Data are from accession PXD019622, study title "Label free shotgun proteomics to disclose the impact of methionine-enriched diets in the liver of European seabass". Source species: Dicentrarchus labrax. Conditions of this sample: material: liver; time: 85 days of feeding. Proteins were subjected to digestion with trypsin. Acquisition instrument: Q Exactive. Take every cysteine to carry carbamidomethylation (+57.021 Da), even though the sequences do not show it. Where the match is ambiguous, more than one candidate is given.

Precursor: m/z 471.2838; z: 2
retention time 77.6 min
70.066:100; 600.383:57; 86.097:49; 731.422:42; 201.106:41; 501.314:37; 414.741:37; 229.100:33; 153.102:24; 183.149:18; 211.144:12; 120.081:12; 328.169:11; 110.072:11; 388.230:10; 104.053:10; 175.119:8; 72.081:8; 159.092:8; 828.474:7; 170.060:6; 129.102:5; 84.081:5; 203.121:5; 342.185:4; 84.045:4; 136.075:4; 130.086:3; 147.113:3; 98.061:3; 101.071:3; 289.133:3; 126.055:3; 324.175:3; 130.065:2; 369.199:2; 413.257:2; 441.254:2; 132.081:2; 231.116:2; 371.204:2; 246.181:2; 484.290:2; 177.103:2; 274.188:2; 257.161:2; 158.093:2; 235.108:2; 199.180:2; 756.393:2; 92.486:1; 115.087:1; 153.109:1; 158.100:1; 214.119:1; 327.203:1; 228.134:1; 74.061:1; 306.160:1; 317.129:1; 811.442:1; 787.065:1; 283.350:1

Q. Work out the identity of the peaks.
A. y1 at 175.119, y2 at 274.188, y3 at 388.230, y4 at 501.314, y5 at 600.383, y6 at 731.422, y7 at 828.474, y7^2 at 414.741, b2 at 211.144, b3 at 342.185, b4 at 441.254, y1-17 at 158.093, y2-17 at 257.161, y3-17 at 371.204, y4-17 at 484.290, y7-17 at 811.442, b3-18 at 324.175, a2 at 183.149, a4 at 413.257, int. PM-28 at 201.106, int. MV-28 at 203.121, int. NV at 214.119, int. LN at 228.134, int. PM at 229.100, int. MV at 231.116, int. VLN at 327.203, int. PMV at 328.169, imm. P at 70.066, imm. V at 72.081, imm. L/I at 86.097, imm. M at 104.053

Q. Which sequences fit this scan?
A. {"LPMVLNVR": "99%"}

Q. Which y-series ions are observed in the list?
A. y1, y2, y3, y4, y5, y6 and y7.

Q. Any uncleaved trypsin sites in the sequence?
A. No site was missed.